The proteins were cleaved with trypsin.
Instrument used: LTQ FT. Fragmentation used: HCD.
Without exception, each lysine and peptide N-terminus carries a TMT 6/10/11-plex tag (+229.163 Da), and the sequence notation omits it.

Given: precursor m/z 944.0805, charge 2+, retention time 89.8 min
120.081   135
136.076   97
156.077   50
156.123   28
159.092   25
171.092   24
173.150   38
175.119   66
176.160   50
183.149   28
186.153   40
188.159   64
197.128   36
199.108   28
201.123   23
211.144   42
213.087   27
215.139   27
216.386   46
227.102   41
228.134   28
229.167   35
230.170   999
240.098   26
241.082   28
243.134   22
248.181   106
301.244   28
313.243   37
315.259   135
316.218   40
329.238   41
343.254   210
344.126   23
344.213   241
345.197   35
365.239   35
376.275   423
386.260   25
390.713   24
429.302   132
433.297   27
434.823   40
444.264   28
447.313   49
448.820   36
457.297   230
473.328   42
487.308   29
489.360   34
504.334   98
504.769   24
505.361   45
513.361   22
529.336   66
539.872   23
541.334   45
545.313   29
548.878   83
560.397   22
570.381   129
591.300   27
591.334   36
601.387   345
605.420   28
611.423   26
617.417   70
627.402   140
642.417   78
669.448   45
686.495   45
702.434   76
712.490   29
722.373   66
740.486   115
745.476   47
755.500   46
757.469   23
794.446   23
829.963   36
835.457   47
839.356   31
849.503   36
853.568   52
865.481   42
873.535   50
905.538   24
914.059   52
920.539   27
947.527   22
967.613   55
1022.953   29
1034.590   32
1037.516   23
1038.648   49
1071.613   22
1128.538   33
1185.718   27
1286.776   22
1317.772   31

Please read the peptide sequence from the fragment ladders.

Since the precursor at m/z 944.0805 has charge 2+, its neutral mass is 1886.146 Da.

Series: y; read from: C-terminus; start: water plus a proton (19.018):
y1 376.275: +357.257 = K(+229.16)
y2 504.334: +128.059 = Q
y3 601.387: +97.053 = P
y4 702.434: +101.047 = T
y5 849.503: +147.069 = F
y6 920.539: +71.036 = A
y7 1034.590: +114.051 = N
y? 1317.772: +283.182 = an unresolved gap
Difference between MH+ and the last y ion: 569.38 = an unresolved gap

b series from the N-terminal end, starting value H+ (1.007):
b1 344.213: +343.206 = N with the terminal +229.16
b2 457.297: +113.084 = L/I
b3 570.381: +113.084 = L/I
b4 627.402: +57.021 = G
b5 740.486: +113.084 = L/I
b6 853.568: +113.082 = L/I
b7 967.613: +114.045 = N
b8 1038.648: +71.035 = A
b9 1185.718: +147.070 = F
b10 1286.776: +101.058 = T
Subtract the last b ion from the whole peptide (MH+, less water): 582.37 = an unresolved gap

For the matched peptide, NIIGLLNAFTPQK, the calculated mass is 1886.140 Da. The ladders do not distinguish L from I.

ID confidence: very strong
Explained peaks: 376.28 = y1 | 504.33 = y2 | 601.39 = y3 | 702.43 = y4 | 849.50 = y5 | 920.54 = y6 | 1034.59 = y7 | 1317.77 = y10 | 344.21 = b1 | 457.30 = b2 | 570.38 = b3 | 627.40 = b4 | 740.49 = b5 | 853.57 = b6 | 967.61 = b7 | 1038.65 = b8 | 1185.72 = b9 | 1286.78 = b10 | 487.31 = y2-NH3 | 316.22 = a1 | 429.30 = a2 | 712.49 = a5 | 120.08 = imm F | 230.17 = tag ion